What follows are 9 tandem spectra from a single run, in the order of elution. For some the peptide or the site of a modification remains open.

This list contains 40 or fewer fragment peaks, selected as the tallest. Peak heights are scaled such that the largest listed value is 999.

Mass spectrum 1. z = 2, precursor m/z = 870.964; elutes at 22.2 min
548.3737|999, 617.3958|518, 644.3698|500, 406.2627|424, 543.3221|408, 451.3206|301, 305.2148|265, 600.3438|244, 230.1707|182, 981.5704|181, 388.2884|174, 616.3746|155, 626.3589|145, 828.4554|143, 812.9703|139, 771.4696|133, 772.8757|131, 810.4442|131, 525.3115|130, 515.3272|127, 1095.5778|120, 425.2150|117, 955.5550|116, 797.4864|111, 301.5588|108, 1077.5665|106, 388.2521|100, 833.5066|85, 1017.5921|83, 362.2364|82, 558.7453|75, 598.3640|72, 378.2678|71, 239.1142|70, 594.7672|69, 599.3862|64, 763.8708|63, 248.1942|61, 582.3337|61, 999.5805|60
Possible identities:
#1 (tmtpro)-THTPSPTS(ph)PK(tmtpro)	fairly high, 85%
#2 (tmtpro)-THTPS(ph)PTSPK(tmtpro)	very low, 10%
Labelled peaks for the leading candidate: internal HT 239.1142; whole tag 305.2148; a1 378.2678; b1 406.2627; y1 451.3206; a2 515.3272; b2-H2O 525.3115; b2 543.3221; y2 548.3737; a3 616.3746; y3-H3PO4 617.3958; b3-H2O 626.3589; b3 644.3698; b5-H2O 810.4442; b5 828.4554; y7-H3PO4 999.5805; b8-H3PO4 1095.5778

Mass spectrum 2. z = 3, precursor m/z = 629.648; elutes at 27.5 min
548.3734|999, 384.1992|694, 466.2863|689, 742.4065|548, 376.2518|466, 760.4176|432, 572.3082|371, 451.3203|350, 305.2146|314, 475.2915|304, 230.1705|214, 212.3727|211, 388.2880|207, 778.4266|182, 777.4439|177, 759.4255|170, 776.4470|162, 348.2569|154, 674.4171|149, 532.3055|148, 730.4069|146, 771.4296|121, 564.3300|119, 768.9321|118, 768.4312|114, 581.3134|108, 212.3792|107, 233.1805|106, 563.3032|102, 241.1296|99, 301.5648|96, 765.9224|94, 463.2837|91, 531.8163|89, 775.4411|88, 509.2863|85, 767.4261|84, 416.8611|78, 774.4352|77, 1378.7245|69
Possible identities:
#1 (tmtpro)-ASS(ph)LDTRGS(ph)PK(tmtpro)	fairly high, 95%
Labelled peaks: whole tag 305.2146; a1 348.2569; b1 376.2518; y1 451.3203; b2 463.2837; y6-H3PO4^2 466.2863; b7-H3PO4^2 509.2863; b3-H3PO4 532.3055; y2 548.3734; y4-H3PO4 674.4171; b5-H3PO4 760.4176

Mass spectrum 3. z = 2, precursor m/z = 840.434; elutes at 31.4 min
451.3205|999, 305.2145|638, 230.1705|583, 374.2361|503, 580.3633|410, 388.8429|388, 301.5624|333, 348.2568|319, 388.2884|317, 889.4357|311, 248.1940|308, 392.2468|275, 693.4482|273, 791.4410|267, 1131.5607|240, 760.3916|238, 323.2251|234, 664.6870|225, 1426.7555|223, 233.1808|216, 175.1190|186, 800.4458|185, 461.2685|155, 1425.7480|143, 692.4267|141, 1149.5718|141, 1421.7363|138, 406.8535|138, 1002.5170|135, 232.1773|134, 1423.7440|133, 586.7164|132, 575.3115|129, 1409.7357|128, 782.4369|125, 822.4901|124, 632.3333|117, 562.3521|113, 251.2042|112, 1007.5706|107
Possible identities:
#1 (tmtpro)-SS(ph)NGQELEK(tmtpro)	medium, 70%
#2 (tmtpro)-S(ph)SNGQELEK(tmtpro)	very low, 30%
Labelled peaks for the leading candidate: whole tag 305.2145; b1 392.2468; y1 451.3205; b2-H3PO4 461.2685; y2-H2O 562.3521; b3-H3PO4 575.3115; y2 580.3633; b4-H3PO4 632.3333; y3 693.4482; b5-H3PO4 760.3916; p-H3PO4^2 791.4410; y4 822.4901; b6-H3PO4 889.4357; b7-H3PO4 1002.5170; y6 1007.5706; b8-H3PO4 1131.5607

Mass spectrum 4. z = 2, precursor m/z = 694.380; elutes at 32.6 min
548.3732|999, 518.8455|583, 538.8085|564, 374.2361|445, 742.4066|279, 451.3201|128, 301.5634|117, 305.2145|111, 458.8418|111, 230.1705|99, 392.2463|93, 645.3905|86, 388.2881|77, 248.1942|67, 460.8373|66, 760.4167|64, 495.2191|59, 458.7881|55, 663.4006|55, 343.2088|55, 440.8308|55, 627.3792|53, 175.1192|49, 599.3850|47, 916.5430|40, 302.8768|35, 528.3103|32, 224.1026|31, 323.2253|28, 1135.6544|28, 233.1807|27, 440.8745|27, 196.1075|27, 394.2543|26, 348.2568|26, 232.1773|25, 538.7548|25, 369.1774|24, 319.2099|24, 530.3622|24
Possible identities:
#1 (tmtpro)-S(ph)PGVDPK(tmtpro)	fairly high, 95%
Labelled peaks: whole tag 305.2145; internal PGVD 369.1774; y1 451.3201; b3-H3PO4 528.3103; y2-H2O 530.3622; y2 548.3732; b4-H3PO4 627.3792; p-H3PO4^2 645.3905; y3 663.4006; b5-H3PO4 742.4066; y6 916.5430

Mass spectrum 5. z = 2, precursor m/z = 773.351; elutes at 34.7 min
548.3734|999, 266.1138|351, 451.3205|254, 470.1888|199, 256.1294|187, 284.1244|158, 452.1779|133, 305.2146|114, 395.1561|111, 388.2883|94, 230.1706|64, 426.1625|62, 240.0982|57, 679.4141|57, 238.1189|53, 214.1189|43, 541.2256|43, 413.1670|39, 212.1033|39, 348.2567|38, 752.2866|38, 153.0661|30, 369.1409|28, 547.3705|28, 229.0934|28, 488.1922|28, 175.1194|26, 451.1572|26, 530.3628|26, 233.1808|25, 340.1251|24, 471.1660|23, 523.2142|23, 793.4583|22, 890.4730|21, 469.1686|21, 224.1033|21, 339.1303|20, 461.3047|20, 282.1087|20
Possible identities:
#1 (ac)-AST(ph)EGANNMPK(tmtpro)	low, 60%
#2 (ac)-AS(ph)TEGANNMPK(tmtpro)	very low, 35%
Labelled peaks for the leading candidate: internal NN 229.0934; b3-H3PO4 284.1244; whole tag 305.2146; b4-H3PO4 413.1670; y1 451.3205; b5-H3PO4 470.1888; y2-H2O 530.3628; b6-H3PO4 541.2256; y2 548.3734; y3 679.4141; y4 793.4583; y5-NH3 890.4730

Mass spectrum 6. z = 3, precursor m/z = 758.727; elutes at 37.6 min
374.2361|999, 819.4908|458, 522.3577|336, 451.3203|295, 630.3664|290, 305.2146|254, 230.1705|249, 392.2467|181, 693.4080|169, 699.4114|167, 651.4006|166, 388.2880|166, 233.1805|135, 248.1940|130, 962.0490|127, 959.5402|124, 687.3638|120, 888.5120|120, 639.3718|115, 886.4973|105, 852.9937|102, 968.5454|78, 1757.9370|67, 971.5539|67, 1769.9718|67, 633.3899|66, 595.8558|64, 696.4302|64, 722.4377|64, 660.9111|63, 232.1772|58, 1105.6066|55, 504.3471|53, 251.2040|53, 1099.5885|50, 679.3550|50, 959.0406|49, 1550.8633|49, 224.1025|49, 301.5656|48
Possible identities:
#1 (tmtpro)-S(ph)PSEAK(tmtpro)S(ph)PAEAK(tmtpro)	fairly high, 90%
#2 (tmtpro)-SPS(ph)EAK(tmtpro)S(ph)PAEAK(tmtpro)	very low, 5%
Labelled peaks for the leading candidate: whole tag 305.2146; y1 451.3203; y2-H2O 504.3471; y2 522.3577; b6-H3PO4^2 595.8558; y3-H2O 633.3899; y3 651.4006; y7-H3PO4^2 660.9111; b7-H3PO4^2 679.3550; b4-H3PO4 687.3638; y8-H3PO4^2 696.4302; y4 722.4377; y5 819.4908; y11-H3PO4^2 852.9937; y6-H3PO4 888.5120

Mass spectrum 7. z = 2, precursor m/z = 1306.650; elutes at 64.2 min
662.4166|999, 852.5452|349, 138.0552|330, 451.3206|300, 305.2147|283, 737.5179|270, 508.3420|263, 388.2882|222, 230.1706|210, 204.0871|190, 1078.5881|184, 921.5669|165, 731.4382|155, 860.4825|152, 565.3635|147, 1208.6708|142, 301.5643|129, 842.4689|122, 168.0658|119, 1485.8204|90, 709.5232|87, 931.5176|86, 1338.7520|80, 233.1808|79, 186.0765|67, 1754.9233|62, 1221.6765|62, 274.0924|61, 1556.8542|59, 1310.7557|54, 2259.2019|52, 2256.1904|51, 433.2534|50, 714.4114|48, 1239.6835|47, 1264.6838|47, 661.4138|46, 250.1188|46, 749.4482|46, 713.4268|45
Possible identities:
#1 (tmtpro)-K(tmtpro)DS(ph)GSSSVFAES(ph)PGGK(tmtpro)	low, 55%
#2 (tmtpro)-K(tmtpro)DSGSS(ph)SVFAES(ph)PGGK(tmtpro)	very low, 25%
#3 (tmtpro)-K(tmtpro)DSGS(ph)SSVFAES(ph)PGGK(tmtpro)	very low, 20%
Labelled peaks for the leading candidate: whole tag 305.2147; y1 451.3206; y2 508.3420; y3 565.3635; y4 662.4166; a1 709.5232; y5-H3PO4 731.4382; b1 737.5179; b2 852.5452; y6-H3PO4 860.4825; b3-H3PO4 921.5669; y7-H3PO4 931.5176; y8-H3PO4 1078.5881; b7-H3PO4 1239.6835; y10-H3PO4 1264.6838; b8-H3PO4 1338.7520; b9-H3PO4 1485.8204; b10-H3PO4 1556.8542

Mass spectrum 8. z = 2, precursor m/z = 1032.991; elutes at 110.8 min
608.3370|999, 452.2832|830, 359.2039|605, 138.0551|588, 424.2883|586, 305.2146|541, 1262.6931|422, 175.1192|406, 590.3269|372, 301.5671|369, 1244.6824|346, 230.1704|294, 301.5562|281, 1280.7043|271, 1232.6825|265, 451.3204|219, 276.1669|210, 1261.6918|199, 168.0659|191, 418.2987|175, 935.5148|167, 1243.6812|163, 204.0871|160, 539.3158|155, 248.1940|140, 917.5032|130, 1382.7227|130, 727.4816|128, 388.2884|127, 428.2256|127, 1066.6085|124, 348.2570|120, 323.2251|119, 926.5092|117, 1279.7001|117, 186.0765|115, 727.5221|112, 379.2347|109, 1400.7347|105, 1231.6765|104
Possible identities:
#1 (tmtpro)-FSS(ph)PPPLAIGTSS(ph)PSR	fairly high, 85%
Labelled peaks: y1 175.1192; whole tag 305.2146; y3 359.2039; internal PPLA 379.2347; a1 424.2883; y4-H3PO4 428.2256; b1 452.2832; b2 539.3158; b3-H3PO4 608.3370; y13-H3PO4 1261.6918

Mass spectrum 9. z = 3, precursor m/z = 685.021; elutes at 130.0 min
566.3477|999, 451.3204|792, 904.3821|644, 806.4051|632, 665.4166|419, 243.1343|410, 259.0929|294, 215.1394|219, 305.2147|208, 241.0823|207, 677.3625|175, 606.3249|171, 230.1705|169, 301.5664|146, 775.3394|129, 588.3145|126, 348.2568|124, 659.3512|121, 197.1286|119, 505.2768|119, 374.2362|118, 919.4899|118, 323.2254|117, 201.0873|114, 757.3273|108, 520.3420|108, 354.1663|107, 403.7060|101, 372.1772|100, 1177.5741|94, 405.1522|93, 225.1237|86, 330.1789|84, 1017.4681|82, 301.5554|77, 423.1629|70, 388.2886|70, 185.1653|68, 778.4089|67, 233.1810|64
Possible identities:
#1 (tmtpro)-S(ph)MTAELEELVDK(tmtpro)	fairly high, 90%
#2 (tmtpro)-SMT(ph)AELEELVDK(tmtpro)	very low, 10%
Labelled peaks for the leading candidate: internal AE 201.0873; internal EL-CO 215.1394; internal EL-H2O 225.1237; internal EE-H2O 241.0823; internal EL 243.1343; internal EE 259.0929; whole tag 305.2147; internal ELE-H2O 354.1663; internal ELE 372.1772; y1 451.3204; b2-H3PO4 505.2768; y2 566.3477; b3-H3PO4 606.3249; y3 665.4166; b4-H3PO4 677.3625; b4-H2O 757.3273; b4 775.3394; b5-H3PO4 806.4051; b5 904.3821; b6-H3PO4 919.4899; b6 1017.4681; b8-H3PO4 1177.5741

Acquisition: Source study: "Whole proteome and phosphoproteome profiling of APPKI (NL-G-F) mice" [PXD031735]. The sample was prepared from Mus musculus. Conditions of this sample: material: brain. The digest was prepared with trypsin. Spectra from Q Exactive HF, fragmentation method HCD.